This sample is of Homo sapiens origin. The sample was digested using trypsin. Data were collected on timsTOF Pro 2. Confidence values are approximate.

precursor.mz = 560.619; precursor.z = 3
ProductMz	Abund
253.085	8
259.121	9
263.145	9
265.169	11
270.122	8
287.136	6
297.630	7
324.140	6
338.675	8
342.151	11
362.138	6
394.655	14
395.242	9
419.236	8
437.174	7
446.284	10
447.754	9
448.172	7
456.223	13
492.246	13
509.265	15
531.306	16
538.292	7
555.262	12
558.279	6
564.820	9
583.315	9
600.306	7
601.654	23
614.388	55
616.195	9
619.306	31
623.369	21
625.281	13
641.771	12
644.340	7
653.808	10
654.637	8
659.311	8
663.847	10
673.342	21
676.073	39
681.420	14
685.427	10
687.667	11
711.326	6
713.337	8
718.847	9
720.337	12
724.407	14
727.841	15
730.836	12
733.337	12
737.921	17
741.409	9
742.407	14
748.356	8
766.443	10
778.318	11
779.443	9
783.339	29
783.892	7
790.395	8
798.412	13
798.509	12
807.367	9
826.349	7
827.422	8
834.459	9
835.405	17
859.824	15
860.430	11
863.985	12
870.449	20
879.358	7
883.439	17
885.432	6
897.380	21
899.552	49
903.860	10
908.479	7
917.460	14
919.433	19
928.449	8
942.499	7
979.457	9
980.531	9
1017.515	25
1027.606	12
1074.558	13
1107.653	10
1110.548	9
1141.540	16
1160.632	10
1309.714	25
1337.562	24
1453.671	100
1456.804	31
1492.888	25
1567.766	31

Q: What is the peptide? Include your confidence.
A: ILTDYGFEGHPFRK, near certain

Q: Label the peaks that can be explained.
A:
- y(8)++, 509.265
- y(10)++, 619.306
- y(6), 741.409
- y(13)++, 783.892
- y(7), 870.449
- y(8), 1017.515
- y(9), 1074.558
- y(12), 1453.671